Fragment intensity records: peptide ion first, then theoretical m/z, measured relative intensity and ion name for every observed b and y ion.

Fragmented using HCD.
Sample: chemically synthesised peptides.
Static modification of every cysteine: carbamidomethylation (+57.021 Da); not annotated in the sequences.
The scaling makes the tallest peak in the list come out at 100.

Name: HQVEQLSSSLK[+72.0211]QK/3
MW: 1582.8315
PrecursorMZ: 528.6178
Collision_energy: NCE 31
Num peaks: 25
147.1128 10 y1
247.6215 9 b4 2+
266.1248 29 b2
275.1714 17 y2
294.6894 1 y4 2+
311.6508 22 b5 2+
338.2054 4 y5 2+
365.1932 69 b3
368.1928 8 b6 2+
381.7214 4 y6 2+
411.7089 10 b7 2+
425.2375 1 y7 2+
455.2249 1 b8 2+
475.2875 34 y3
494.2358 56 b4
588.3715 15 y4
622.2944 100 b5
675.4036 31 y5
735.3784 21 b6
762.4356 52 y6
822.4105 3 b7
849.4677 50 y7
909.4424 1 b8
962.5517 7 y8
996.4745 1 b9

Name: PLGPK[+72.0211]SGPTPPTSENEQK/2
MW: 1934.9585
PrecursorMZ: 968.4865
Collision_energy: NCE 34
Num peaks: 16
147.1128 14 y1
211.1441 5 b2
268.1656 7 b3
275.1714 8 y2
518.2569 8 y4
565.3344 13 b5
652.3665 11 b6
709.3879 11 b7
734.3315 10 y6
834.9074 9 y15 2+
907.4883 27 b9
932.4319 10 y8
1029.4847 100 y9
1227.5852 16 y11
1284.6067 28 y12
1371.6387 18 y13

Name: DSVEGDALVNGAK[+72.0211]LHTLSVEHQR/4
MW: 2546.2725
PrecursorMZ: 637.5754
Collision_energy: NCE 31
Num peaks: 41
175.1190 27 y1
203.0663 17 b2
220.6219 5 y3 2+
302.1347 3 b3
303.1775 4 y2
378.1934 38 y6 2+
431.1772 25 b4
434.7354 1 y7 2+
440.2365 19 y3
485.2592 8 y8 2+
488.1987 4 b5
553.7887 10 y9 2+
554.6288 10 y14 3+
569.2791 12 y4
598.3074 2 b17 3+
603.2256 2 b6
610.3307 17 y10 2+
625.3463 1 y16 3+
627.3181 2 b18 3+
668.3475 5 y5
674.2628 16 b7
703.3550 7 b20 3+
706.3748 5 y19 3+
710.3888 19 y11 2+
745.9073 17 y12 2+
755.3795 16 y6
774.4181 49 y13 2+
782.4118 2 y21 3+
787.3469 9 b8
811.4225 1 y22 3+
831.4395 100 y14 2+
868.4636 3 y7
880.9738 91 y15 2+
937.5157 12 y16 2+
969.5112 9 y8
973.0343 8 y17 2+
1057.4796 2 b11
1059.0586 2 y19 2+
1106.5702 11 y9
1219.6542 10 y10
1419.7703 4 y11

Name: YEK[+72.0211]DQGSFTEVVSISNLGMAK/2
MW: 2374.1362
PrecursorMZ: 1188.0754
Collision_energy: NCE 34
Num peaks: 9
147.1128 55 y1
218.1499 47 y2
293.1132 42 b2
406.2119 68 y4
493.2293 94 b3
633.3389 45 y6
720.3709 93 y7
920.4870 100 y9
1019.5554 65 y10

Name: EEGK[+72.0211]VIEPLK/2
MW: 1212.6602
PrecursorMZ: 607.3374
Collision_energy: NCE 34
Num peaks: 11
147.1128 33 y1
259.0925 7 b2
260.1969 10 y2
300.1918 3 y5 2+
357.2496 100 y3
486.2922 21 y4
516.2300 4 b4
599.3763 40 y5
698.4447 69 y6
898.5608 5 y7
955.5823 32 y8

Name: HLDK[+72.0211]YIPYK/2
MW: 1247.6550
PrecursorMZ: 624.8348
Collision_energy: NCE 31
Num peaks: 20
147.1128 39 y1
251.1503 48 b2
283.6503 1 b4 2+
310.1761 26 y2
365.1819 4 b5 2+
366.1772 9 b3
407.2289 100 y3
421.7240 2 b6 2+
442.2498 3 y6 2+
470.2504 2 b7 2+
520.3130 6 y4
566.2933 19 b4
683.3763 6 y5
729.3566 47 b5
842.4407 58 b6
883.4924 6 y6
939.4935 3 b7
998.5193 21 y7
1102.5568 5 b8
1111.6034 14 y8